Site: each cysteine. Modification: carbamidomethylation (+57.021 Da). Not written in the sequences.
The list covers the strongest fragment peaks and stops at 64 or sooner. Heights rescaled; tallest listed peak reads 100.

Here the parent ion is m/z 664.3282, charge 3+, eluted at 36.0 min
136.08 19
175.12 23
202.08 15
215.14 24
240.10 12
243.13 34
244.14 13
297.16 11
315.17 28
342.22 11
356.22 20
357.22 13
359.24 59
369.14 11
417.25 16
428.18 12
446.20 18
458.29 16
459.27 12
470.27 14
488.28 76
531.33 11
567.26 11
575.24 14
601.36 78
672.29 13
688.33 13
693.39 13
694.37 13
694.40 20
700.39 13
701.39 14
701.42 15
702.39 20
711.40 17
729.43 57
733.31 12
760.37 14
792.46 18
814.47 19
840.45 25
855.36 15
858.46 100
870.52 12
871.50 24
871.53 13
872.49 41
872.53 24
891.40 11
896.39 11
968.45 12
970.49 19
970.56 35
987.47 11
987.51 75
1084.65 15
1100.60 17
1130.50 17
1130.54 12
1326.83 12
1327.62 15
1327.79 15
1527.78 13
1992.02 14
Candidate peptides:
1. NSLMEGTGTLEEQLEAIR | very high, 99%
PTMs: none | Calculated monoisotopic mass: 1989.9677 Da | Error: -2.5 ppm | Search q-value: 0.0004 | Residues the ladder does not order: N1-S2, G6-T7, G8-T9, A16-I17
Labelled peaks:
136.08 19 none
175.12 23 y1
202.08 15 b2
215.14 24 int. TL
240.10 12 none
243.13 34 int. LE
244.14 13 none
297.16 11 b3-18
315.17 28 b3
342.22 11 y3-17
356.22 20 y6-18^2
357.22 13 none
359.24 59 y3
369.14 11 none
417.25 16 none
428.18 12 none
446.20 18 b4
458.29 16 none
459.27 12 none
470.27 14 y4-18
488.28 76 y4
531.33 11 none
567.26 11 none
575.24 14 b5
601.36 78 y5
672.29 13 none
688.33 13 none
693.39 13 none
694.37 13 none
694.40 20 none
700.39 13 none
701.39 14 none
701.42 15 none
702.39 20 none
711.40 17 y6-18
729.43 57 y6
733.31 12 b7
760.37 14 none
792.46 18 none
814.47 19 none
840.45 25 y7-18
855.36 15 none
858.46 100 y7
870.52 12 none
871.50 24 none
871.53 13 none
872.49 41 none
872.53 24 none
891.40 11 b9
896.39 11 none
968.45 12 none
970.49 19 y8-17
970.56 35 none
987.47 11 none
987.51 75 y8
1084.65 15 none
1100.60 17 y9
1130.50 17 none
1130.54 12 none
1326.83 12 none
1327.62 15 none
1327.79 15 none
1527.78 13 y14-18
1992.02 14 none

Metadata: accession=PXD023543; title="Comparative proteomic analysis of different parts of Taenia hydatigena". Biological source: Taenia hydatigena. Proteins were digested with trypsin. Note that the instrument was TripleTOF 5600.